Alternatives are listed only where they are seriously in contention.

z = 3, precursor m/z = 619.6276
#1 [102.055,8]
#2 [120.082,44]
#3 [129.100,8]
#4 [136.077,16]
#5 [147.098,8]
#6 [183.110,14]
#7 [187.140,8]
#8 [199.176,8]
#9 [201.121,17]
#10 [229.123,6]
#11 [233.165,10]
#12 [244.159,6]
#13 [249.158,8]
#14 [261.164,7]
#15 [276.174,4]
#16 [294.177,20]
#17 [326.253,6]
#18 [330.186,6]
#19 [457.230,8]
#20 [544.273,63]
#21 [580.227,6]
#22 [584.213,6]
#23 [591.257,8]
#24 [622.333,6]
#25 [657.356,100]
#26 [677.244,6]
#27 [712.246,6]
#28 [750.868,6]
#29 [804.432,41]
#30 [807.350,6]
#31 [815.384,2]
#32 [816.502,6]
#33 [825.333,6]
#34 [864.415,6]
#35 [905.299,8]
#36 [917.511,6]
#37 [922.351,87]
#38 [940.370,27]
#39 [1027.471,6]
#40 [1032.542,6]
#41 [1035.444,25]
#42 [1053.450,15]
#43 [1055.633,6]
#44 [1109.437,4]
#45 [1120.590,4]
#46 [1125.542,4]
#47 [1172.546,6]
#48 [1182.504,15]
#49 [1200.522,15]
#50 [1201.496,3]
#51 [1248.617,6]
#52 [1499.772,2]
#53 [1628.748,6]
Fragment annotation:
y2+: 294.177
y3++: 229.123
y4+: 544.273
y5+: 657.356
y6+: 804.432
y7+: 917.511
y8+: 1032.542
y10+: 1248.617
y12++: 750.868
y13+: 1628.748
y14++: 864.415
b7+: 825.333
b8+: 940.370
b9+: 1053.450
b10+: 1200.522
y1-H2O+: 129.100
b5-H2O+: 591.257
b8-H2O+: 922.351
b9-H2O+: 1035.444
b10-H2O+: 1182.504
a1+: 102.055
a2+: 201.121
imm F: 120.082
imm Y: 136.077
Candidates, best first: {"EVQDHESDLFLSYFK": "99%"}
Formula: C85H121N19O28
Calculated mass: 1855.8628 Da
Precursor error: -1.0 ppm
Share of listed intensity explained: 76%
Cleavages seen: 11 of 14
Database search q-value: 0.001
Source protein: Sulfatase 1A (A0A1Z5L0G8)
Position in protein: 41-55
Taxon: Ornithodoros moubata
Precursor neutral mass: 1855.861 Da

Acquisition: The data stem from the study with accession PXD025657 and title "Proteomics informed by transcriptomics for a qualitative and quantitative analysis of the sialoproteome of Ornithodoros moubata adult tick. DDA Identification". The material is from Ornithodoros moubata. Conditions of this sample: material: saliva; time: adult. Cleavage enzyme: trypsin. Note that the instrument was TripleTOF 6600.